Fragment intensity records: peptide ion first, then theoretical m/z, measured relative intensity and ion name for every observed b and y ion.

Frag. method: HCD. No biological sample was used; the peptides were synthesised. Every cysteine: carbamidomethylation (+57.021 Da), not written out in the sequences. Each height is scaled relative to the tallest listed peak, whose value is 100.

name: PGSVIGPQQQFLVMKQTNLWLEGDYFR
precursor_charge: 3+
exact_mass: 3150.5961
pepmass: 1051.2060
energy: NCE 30
# mz,height,annotation
155.081,18,b2
175.119,13,y1
242.114,41,b3
322.187,3,y2
341.182,100,b4
454.266,43,b5
485.251,35,y3
511.287,5,b6
600.278,2,y4
657.299,32,y5
736.399,3,b8
786.342,26,y6
835.420,9,y13²⁺
864.457,7,b9
899.426,36,y7
900.941,6,y14²⁺
920.493,3,b17²⁺
950.475,5,y15²⁺
992.516,8,b10
1080.551,2,y17²⁺
1085.505,42,y8
1139.584,8,b11
1144.580,2,y18²⁺
1198.589,14,y9
1252.668,7,b12
1312.632,17,y10
1321.165,16,y21²⁺
1349.676,29,y22²⁺
1406.218,7,y23²⁺
1413.680,21,y11
1415.715,7,b25²⁺
1482.777,3,b14
1541.738,12,y12
1669.833,7,y13
1800.874,2,y14
END

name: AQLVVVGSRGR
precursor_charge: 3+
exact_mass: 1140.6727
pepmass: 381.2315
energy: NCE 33
# mz,height,annotation
175.119,7,y1
194.624,1,y3²⁺
200.103,49,b2
232.140,4,y2
238.140,1,y4²⁺
266.651,7,y5²⁺
313.187,4,b3
316.185,27,y6²⁺
365.720,70,y7²⁺
388.242,1,y3
412.255,1,b4
415.254,89,y8²⁺
471.796,100,y9²⁺
475.274,7,y4
532.295,13,y5
535.825,4,y10²⁺
631.363,12,y6
730.432,10,y7
829.500,1,y8
END

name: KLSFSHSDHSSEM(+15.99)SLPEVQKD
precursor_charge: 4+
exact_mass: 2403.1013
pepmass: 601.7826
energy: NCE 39
# mz,height,annotation
134.045,33,y1
242.186,13,b2
262.140,62,y2
263.141,5,b7³⁺
329.218,6,b3
358.185,41,y6²⁺
390.198,21,y3
405.191,5,b11³⁺
448.206,12,b12³⁺
476.287,4,b4
489.267,24,y4
497.217,17,b13³⁺
520.251,14,b9²⁺
563.319,4,b5
563.767,12,b10²⁺
607.283,12,b11²⁺
618.309,12,y5
671.805,39,b12²⁺
672.311,28,b18³⁺
700.378,8,b6
715.362,100,y6
745.322,24,b13²⁺
902.437,13,b8
1039.496,8,b9
END

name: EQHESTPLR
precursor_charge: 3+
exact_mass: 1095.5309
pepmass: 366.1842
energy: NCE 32
# mz,height,annotation
175.119,79,y1
193.132,20,y3²⁺
288.203,43,y2
385.256,100,y3
395.167,8,b3
486.303,5,y4
524.210,4,b4
573.336,5,y5
702.378,3,y6
END

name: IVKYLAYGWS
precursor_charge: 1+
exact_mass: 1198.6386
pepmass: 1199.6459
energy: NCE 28
# mz,height,annotation
504.318,62,b4
617.402,45,b5
688.439,92,b6
851.503,100,b7
908.524,43,b8
987.493,35,y8
1094.603,79,b9
END

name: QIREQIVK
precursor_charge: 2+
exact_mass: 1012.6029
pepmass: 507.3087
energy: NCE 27
# mz,height,annotation
147.113,79,y1
246.181,44,y2
328.180,21,b5²⁺
359.265,4,y3
384.722,35,b6²⁺
434.256,9,b7²⁺
443.279,3,y7²⁺
487.324,5,y4
527.294,9,b4
616.366,3,y5
655.352,35,b5
768.436,100,b6
772.468,5,y6
867.505,81,b7
END

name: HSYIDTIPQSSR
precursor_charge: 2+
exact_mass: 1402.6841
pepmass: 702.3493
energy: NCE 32
# mz,height,annotation
175.119,28,y1
225.098,100,b2
262.151,15,y2
388.162,26,b3
501.246,16,b4
574.294,68,y5
616.273,10,b5
687.378,10,y6
717.320,8,b6
788.426,60,y7
830.404,13,b7
903.453,52,y8
1016.537,45,y9
1179.600,83,y10
1266.632,73,y11
END

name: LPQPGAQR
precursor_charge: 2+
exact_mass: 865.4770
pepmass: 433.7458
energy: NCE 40
# mz,height,annotation
175.119,25,y1
211.144,5,b2
264.648,4,y5²⁺
303.178,3,y2
339.203,2,b3
374.215,2,y3
377.204,3,y7²⁺
431.236,11,y4
528.289,100,y5
656.347,10,y6
753.400,7,y7
END